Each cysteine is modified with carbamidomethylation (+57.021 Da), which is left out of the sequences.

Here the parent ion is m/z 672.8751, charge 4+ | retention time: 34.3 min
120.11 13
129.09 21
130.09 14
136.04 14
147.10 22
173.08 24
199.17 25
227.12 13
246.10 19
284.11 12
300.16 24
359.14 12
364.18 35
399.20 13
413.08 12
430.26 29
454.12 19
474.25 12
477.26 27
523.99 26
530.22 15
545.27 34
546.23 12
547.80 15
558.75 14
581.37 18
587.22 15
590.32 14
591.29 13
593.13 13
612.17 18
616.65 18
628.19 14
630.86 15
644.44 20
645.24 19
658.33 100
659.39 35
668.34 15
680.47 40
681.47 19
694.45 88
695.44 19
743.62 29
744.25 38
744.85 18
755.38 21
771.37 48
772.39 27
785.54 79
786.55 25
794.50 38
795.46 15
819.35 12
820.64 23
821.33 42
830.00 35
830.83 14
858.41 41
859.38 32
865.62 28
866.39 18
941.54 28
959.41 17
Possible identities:
* IIHLLNDQHM(ox)GVVTAATSLIDALVK | confident
Mods: oxidation on M10
Formula: C119H202N32O36S
Cleavages seen: 19 of 24
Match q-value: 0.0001
Order not fixed by the main ion series: N6-D7, H9-V12
Ion assignments:
120.11 13 n/a
129.09 21 y_1-H2O
130.09 14 n/a
136.04 14 n/a
147.10 22 y_1
173.08 24 n/a
199.17 25 a_2
227.12 13 b_2
246.10 19 y_2
284.11 12 n/a
300.16 24 n/a
359.14 12 y_3
364.18 35 b_3
399.20 13 n/a
413.08 12 n/a
430.26 29 y_4
454.12 19 n/a
474.25 12 b_8^2
477.26 27 b_4
523.99 26 n/a
530.22 15 n/a
545.27 34 y_5
546.23 12 y_5 isotope
547.80 15 n/a
558.75 14 n/a
581.37 18 n/a
587.22 15 n/a
590.32 14 b_5
591.29 13 n/a
593.13 13 n/a
612.17 18 n/a
616.65 18 n/a
628.19 14 n/a
630.86 15 n/a
644.44 20 n/a
645.24 19 n/a
658.33 100 y_6
659.39 35 y_6 isotope
668.34 15 prec-H2O^4
680.47 40 n/a
681.47 19 n/a
694.45 88 b_12^2
695.44 19 n/a
743.62 29 n/a
744.25 38 b_13^2
744.85 18 n/a
755.38 21 n/a
771.37 48 y_7
772.39 27 y_7 isotope
785.54 79 b_14-H2O^2
786.55 25 n/a
794.50 38 b_14^2
795.46 15 n/a
819.35 12 b_7
820.64 23 n/a
821.33 42 n/a
830.00 35 b_15^2
830.83 14 n/a
858.41 41 y_8
859.38 32 n/a
865.62 28 b_16^2
866.39 18 n/a
941.54 28 y_9-H2O
959.41 17 b_18^2 or y_9

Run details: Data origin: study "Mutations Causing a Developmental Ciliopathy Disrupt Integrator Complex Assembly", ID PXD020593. Species in the dataset: Drosophila melanogaster and Homo sapiens. Sample details: strain: S2. Protease for the digest: trypsin. The instrument in this experiment was Orbitrap Fusion. Expect fragment mass errors of up to 0.5 m/z.